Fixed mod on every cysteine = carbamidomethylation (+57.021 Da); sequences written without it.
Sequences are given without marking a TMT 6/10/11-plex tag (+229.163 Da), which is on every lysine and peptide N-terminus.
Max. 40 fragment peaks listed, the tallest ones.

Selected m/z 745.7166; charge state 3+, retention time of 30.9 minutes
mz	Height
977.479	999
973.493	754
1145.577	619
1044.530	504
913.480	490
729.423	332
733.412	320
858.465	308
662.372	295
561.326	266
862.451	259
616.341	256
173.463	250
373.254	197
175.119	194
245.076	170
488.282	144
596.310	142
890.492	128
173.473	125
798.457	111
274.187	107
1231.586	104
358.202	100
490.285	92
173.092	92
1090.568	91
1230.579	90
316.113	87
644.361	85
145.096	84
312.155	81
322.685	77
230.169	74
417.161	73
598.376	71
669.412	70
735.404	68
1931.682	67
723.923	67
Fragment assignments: 175.119 y1+ | 274.187 y2+ | 373.254 y3+ | 488.282 y4+ | 616.341 y5+ | 729.423 y6+ | 858.465 y7+ | 973.493 y8+ | 1044.530 y9+ | 1145.577 y10+ | 490.285 b2+ | 561.326 b3+ | 662.372 b4+ | 733.412 b5+ | 862.451 b6+ | 977.479 b7+ | 1090.568 b8+ | 598.376 b4-CH4SO+ | 644.361 b4-H2O+ | 669.412 b5-CH4SO+ | 798.457 b6-CH4SO+ | 913.480 b7-CH4SO+ | 145.096 AT-CO internal | 173.092 AT internal | 245.076 ED internal | 316.113 AED internal | 417.161 TAED internal | 230.169 tag ion
Likeliest peptide: M[Oxidation]LATAEDITADELQDVVR (confidence 99%)
Formula: C91[13C]4H160N23[15N]O35S
Calculated mass: 2234.1303 Da
Cleavages seen: 16 of 17
Neutral mass: 2234.128 Da
Residues the ladder does not order: M1-L2

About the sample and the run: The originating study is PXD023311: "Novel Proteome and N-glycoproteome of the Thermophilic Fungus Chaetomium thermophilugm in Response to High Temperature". The sample comes from Thermochaetoides thermophila. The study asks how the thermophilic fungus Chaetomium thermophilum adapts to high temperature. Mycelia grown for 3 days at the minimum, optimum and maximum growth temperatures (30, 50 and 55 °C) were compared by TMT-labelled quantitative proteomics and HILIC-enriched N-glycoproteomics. Digestion protease: trypsin. Fragmentation: HCD; instrument: Q Exactive Plus.